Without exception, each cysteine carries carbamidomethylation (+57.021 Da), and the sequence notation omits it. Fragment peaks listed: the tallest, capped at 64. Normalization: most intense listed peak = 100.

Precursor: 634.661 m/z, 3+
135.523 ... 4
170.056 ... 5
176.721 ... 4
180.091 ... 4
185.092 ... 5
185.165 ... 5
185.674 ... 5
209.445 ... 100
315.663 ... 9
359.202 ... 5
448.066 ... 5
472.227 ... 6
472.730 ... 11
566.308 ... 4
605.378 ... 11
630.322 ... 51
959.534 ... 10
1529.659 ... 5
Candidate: IVLAHAPGAEPSEPSSPSR
Est. probability: 60%
Could also be: something else (40%)
Neutral mass: 1900.961 Da
Interpreted peaks: 359.20 -> y3, 630.32 -> y6, 315.66 -> y6^2+, 472.23 -> y9^2+, 605.38 -> b6, 959.53 -> b10, 185.17 -> a2

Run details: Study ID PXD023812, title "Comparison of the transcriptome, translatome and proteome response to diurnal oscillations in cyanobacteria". In terms of species, the sample is from Synechocystis sp. PCC 6803 substr. GT-I. Conditions of this sample: strain: PCC 6803 substrain GT-I; material: cells; medium: BG-11; setting: turbidostat photobioreactor, artificial day-night light regime, 7% CO2. The peptides result from digestion with trypsin. The spectra come from Q Exactive HF, and fragmentation was by HCD.